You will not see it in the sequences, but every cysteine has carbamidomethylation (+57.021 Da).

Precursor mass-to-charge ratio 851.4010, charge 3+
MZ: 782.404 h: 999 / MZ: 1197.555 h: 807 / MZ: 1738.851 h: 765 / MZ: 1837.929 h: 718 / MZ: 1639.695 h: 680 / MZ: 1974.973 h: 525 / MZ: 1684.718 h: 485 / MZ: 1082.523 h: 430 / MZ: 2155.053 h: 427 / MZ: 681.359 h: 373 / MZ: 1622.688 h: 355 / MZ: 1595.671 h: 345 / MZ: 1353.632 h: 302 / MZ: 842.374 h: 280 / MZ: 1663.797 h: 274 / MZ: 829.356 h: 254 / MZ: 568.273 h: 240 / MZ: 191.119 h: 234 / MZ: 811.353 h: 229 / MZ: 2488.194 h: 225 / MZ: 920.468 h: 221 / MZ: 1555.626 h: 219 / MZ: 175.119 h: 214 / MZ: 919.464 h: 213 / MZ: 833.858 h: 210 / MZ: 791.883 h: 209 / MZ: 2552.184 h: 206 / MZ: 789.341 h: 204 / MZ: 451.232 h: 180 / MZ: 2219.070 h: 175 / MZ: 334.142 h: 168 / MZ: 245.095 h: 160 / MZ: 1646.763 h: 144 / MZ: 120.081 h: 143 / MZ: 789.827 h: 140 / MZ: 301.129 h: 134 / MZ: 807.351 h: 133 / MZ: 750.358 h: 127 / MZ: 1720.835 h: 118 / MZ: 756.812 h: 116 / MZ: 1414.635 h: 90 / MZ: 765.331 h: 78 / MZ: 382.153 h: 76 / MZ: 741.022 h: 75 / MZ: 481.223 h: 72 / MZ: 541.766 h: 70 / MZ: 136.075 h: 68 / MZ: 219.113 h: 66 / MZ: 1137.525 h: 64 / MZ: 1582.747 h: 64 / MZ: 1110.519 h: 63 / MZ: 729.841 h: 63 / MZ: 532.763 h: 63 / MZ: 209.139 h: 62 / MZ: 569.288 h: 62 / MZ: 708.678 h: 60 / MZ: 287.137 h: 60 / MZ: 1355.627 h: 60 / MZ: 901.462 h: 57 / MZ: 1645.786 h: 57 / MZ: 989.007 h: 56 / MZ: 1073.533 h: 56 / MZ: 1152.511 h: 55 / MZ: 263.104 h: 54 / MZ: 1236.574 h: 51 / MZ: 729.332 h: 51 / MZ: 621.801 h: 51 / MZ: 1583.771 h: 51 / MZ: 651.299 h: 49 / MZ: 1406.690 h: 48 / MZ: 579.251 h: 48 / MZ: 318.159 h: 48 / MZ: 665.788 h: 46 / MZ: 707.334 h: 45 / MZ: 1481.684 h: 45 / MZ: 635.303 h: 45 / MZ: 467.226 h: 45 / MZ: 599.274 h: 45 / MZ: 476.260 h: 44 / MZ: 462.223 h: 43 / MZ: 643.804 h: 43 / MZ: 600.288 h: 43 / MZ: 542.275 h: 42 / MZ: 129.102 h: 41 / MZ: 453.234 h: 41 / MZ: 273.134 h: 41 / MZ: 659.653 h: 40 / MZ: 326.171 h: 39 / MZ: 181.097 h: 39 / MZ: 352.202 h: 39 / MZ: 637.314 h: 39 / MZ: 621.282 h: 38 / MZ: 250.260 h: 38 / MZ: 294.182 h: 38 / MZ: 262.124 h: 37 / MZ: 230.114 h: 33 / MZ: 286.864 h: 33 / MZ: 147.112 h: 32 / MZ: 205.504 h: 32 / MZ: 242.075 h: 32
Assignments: 175.119 -> y1+ | 467.226 -> y3+ | 568.273 -> y4+ | 681.359 -> y5+ | 782.404 -> y6+ | 919.464 -> y7+ | 1082.523 -> y8+ | 541.766 -> y8++ | 1197.555 -> y9+ | 599.274 -> y9++ | 1353.632 -> y11+ | 1481.684 -> y12+ | 1582.747 -> y13+ | 791.883 -> y13++ | 1738.851 -> y15+ | 1837.929 -> y16+ | 1974.973 -> y17+ | 2219.070 -> y19+ | 219.113 -> b2+ | 334.142 -> b3+ | 600.288 -> b11++ | 1355.627 -> b13+ | 287.137 -> y2-NH3+ | 901.462 -> y7-H2O+ | 451.232 -> y7-H2O++ | 532.763 -> y8-H2O++ | 1663.797 -> y14-H2O+ | 1720.835 -> y15-H2O+ | 2155.053 -> y19-CH4SO+ | 750.358 -> b7-CH4SO+ | 191.119 -> a2+ | 2552.184 -> p+ | 230.114 -> int TQ | 245.095 -> int PM(+15.99) | 263.104 -> int FD | 273.134 -> int YH-CO | 301.129 -> int YH | 382.153 -> int PM(+15.99)H | 481.223 -> int PM(+15.99)HV | 637.314 -> int PM(+15.99)HVGV | 120.081 -> imm F | 136.075 -> imm Y | 920.468 -> y7+ isotope
Candidate peptides: {"AFDPM(+15.99)HVGVTQGVDYHTLTYER": 0.99}
Molecular formula: C113H166N30O36S
Monoisotopic mass: 2551.1802 Da
Error: +0.4 ppm
Bond coverage: 16 of 21
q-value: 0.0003
Neutral mass: 2551.181 Da
Stretches of unproven order: A1-F2, P4-M5, G8-V9, G12-V13, Y20-E21

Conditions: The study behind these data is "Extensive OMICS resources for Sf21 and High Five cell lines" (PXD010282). Organisms in this study: Spodoptera frugiperda and Trichoplusia ni. Sample conditions: strain: High Five; material: cells; extract: tryptic peptides, high pH reversed-phase prefractionated; method: MaxQuant Andromeda peak list, HCD FTMS. Enzyme: trypsin. Fragment m/z values are singly charged equivalents where a charge could be assigned, and as recorded otherwise.